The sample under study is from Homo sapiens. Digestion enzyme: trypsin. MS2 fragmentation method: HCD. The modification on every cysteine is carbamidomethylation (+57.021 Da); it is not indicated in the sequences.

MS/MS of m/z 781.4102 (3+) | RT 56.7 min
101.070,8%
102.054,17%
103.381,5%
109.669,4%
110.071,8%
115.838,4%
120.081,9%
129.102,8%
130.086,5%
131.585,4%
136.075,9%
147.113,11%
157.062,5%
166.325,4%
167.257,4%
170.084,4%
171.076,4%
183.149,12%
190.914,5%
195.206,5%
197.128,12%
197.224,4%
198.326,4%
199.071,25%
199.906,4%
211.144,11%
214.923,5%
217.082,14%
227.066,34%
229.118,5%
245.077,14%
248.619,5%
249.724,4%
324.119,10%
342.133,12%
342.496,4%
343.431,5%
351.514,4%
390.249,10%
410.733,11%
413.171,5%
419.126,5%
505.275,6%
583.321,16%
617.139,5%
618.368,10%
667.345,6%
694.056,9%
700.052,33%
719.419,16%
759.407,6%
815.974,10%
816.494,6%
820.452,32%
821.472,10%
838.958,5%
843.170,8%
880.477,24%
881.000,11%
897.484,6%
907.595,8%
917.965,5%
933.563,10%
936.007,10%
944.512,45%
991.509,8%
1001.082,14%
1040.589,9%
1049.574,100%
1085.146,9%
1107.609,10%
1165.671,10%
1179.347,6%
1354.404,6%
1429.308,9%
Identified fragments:
y1: 147.113
y3: 390.249
y4: 505.275
y5: 618.368
y7: 820.452
y7^2+: 410.733
y13^2+: 759.407
y14^2+: 815.974
y15^2+: 880.477
y16^2+: 944.512
y18^2+: 1049.574
y18^3+: 700.052
b2: 245.077
b3: 342.133
y1-18: 129.102
y1-17: 130.086
y16-17^2+: 936.007
y18-18^2+: 1040.589
b2-18: 227.066
b3-18: 324.119
a1: 102.054
a2: 217.082
internal PI-28: 183.149
internal PI: 211.144
internal DL: 229.118
immonium Q: 101.070
Shortlist:
  [Acetyl]-SDPIQEIRDLAEITTLDRSK [99%]
Mods: acetylation on the N-terminus; Formula: C99H168N28O37; Calculated mass: 2341.2125 Da; Share of listed intensity explained: 57%; Organism: Homo sapiens; Precursor neutral mass: 2341.209 Da; Order taken from the database: S1-D2, R8-I13, R18-S19